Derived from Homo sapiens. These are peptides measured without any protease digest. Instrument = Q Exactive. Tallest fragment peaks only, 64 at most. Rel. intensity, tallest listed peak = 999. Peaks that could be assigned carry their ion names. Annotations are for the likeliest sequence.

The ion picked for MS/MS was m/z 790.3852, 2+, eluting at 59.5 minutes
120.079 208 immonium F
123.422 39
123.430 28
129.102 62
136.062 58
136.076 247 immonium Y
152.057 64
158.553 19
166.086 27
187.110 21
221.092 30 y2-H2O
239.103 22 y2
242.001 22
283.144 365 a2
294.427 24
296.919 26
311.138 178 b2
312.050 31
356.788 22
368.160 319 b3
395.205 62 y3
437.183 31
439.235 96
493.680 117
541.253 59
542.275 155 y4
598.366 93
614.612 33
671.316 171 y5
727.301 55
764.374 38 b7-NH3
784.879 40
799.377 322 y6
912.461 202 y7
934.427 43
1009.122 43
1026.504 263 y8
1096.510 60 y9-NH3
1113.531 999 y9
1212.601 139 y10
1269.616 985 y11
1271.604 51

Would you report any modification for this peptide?
None.

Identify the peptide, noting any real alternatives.
1) FYGVSNLQEFRYG [high]

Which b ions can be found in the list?
b2 and b3.